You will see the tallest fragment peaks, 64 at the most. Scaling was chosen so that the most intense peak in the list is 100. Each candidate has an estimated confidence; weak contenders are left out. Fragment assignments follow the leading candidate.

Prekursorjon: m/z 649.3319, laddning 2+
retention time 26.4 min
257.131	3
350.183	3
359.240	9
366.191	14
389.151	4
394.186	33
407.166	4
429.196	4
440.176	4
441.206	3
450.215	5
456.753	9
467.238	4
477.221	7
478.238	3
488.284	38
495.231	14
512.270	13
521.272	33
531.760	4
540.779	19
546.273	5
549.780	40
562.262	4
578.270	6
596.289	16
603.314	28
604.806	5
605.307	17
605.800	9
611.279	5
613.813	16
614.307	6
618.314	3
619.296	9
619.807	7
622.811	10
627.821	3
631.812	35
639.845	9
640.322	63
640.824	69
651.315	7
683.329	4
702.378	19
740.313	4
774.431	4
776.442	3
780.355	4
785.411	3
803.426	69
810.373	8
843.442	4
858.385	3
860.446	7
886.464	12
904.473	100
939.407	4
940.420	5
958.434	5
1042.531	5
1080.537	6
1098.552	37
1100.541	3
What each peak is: 359.240 = y3, 488.284 = y4, 603.314 = y5, 702.378 = y6, 803.426 = y7, 904.473 = y8, 521.272 = y9^2, 1098.552 = y10, 549.780 = y10^2, 613.813 = y11^2, 394.186 = b4, 495.231 = b5, 810.373 = b8, 939.407 = b9, 785.411 = y7-H2O, 886.464 = y8-H2O, 512.270 = y9-H2O^2, 1080.537 = y10-H2O, 540.779 = y10-H2O^2, 604.806 = y11-H2O^2, 477.221 = b5-H2O, 578.270 = b6-H2O, 366.191 = a4, 467.238 = a5, 640.322 = p-H2O^2, 429.196 = int DELA, 640.824 = p-H2O^2+i
Peptide: AQGHTTVDELAR (99%)
Monoisotopic mass: 1296.6422 Da
Error: +5.4 ppm
Source protein: Plectin (PLEC, Q15149)
Protein positions: 2810-2821
Organism: Homo sapiens
Neutral mass: 1296.649 Da

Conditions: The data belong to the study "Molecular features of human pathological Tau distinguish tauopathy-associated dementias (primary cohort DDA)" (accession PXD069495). Species sampled: Homo sapiens. Recorded for this sample: material: cerebral cortex; clinical group: Alzheimer disease; extract: sarkosyl-insoluble fraction. Protease for the digest: trypsin. The instrument was timsTOF Pro.